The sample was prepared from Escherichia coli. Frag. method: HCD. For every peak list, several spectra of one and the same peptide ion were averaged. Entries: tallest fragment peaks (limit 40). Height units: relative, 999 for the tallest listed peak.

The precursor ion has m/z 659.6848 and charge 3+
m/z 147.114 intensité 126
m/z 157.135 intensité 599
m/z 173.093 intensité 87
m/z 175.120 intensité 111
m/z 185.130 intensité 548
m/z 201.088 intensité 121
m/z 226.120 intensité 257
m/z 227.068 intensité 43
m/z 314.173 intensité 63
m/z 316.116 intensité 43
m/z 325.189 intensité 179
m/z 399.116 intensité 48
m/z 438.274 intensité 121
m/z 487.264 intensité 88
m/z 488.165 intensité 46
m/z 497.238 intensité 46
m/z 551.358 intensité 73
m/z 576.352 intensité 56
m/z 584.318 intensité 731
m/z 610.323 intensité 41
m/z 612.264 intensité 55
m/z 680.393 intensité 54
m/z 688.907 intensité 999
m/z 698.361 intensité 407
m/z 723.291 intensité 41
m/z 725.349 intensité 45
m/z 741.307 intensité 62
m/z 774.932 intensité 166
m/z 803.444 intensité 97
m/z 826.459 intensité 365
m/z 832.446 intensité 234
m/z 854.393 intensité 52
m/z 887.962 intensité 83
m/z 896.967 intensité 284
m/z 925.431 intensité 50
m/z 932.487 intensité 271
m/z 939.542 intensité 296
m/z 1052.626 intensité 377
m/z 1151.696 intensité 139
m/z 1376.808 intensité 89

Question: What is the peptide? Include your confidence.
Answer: IAEDGDPQVLIKNPPSQR
Estimated confidence: very strong

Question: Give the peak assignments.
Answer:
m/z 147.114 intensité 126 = ?
m/z 157.135 intensité 599 = a2
m/z 173.093 intensité 87 = internal-AE-28
m/z 175.120 intensité 111 = y1
m/z 185.130 intensité 548 = b2
m/z 201.088 intensité 121 = internal-AE
m/z 226.120 intensité 257 = internal-PQ
m/z 227.068 intensité 43 = ?
m/z 314.173 intensité 63 = b3
m/z 316.116 intensité 43 = internal-AED
m/z 325.189 intensité 179 = internal-PQV
m/z 399.116 intensité 48 = ?
m/z 438.274 intensité 121 = internal-PQVL
m/z 487.264 intensité 88 = y4
m/z 488.165 intensité 46 = ?
m/z 497.238 intensité 46 = ?
m/z 551.358 intensité 73 = internal-PQVLI
m/z 576.352 intensité 56 = y10^2+
m/z 584.318 intensité 731 = y5
m/z 610.323 intensité 41 = ?
m/z 612.264 intensité 55 = ?
m/z 680.393 intensité 54 = y12-17^2+
m/z 688.907 intensité 999 = y12^2+
m/z 698.361 intensité 407 = y6
m/z 723.291 intensité 41 = ?
m/z 725.349 intensité 45 = ?
m/z 741.307 intensité 62 = ?
m/z 774.932 intensité 166 = y14^2+
m/z 803.444 intensité 97 = ?
m/z 826.459 intensité 365 = y7
m/z 832.446 intensité 234 = y15^2+
m/z 854.393 intensité 52 = ?
m/z 887.962 intensité 83 = y16-18^2+
m/z 896.967 intensité 284 = y16^2+
m/z 925.431 intensité 50 = b9
m/z 932.487 intensité 271 = y17^2+
m/z 939.542 intensité 296 = y8
m/z 1052.626 intensité 377 = y9
m/z 1151.696 intensité 139 = y10
m/z 1376.808 intensité 89 = y12

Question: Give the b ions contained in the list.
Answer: b2, b3 and b9.